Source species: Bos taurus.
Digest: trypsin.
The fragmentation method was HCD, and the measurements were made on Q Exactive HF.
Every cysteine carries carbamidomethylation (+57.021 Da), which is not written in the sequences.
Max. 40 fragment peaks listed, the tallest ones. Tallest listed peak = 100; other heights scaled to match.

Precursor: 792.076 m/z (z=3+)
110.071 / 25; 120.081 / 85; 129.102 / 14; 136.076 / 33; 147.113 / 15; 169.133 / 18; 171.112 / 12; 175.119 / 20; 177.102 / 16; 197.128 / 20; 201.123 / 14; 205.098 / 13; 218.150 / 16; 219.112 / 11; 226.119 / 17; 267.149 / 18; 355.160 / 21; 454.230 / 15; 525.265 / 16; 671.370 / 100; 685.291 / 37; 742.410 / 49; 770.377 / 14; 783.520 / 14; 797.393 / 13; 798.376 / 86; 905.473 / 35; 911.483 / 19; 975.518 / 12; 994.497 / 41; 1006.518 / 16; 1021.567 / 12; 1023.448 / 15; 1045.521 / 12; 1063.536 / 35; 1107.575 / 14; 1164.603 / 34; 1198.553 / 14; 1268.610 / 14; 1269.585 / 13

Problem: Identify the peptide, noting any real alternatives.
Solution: LN(+0.98)DGHFIPVLGFGTYAPQEVAK
Estimated probability: 0.95

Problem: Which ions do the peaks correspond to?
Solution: y1 = 147.113; y2 = 218.150; y6 = 671.370; y7 = 742.410; y8 = 905.473; y9 = 1006.518; y10 = 1063.536; b6 = 685.291; b7 = 798.376; b9 = 994.497; b10 = 1107.575; b11 = 1164.603; y1-H2O = 129.102; y10-H2O = 1045.521; a2 = 201.123; a7 = 770.377; int. PV-CO = 169.133; int. LG = 171.112; int. GF-CO = 177.102; int. PV = 197.128; int. GF = 205.098; int. PQ = 226.119; int. PQE = 355.160; int. PQEV = 454.230; int. PQEVA = 525.265; imm. H = 110.071; imm. F = 120.081; imm. Y = 136.076

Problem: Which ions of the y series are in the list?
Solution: y1, y2, y6, y7, y8, y9 and y10.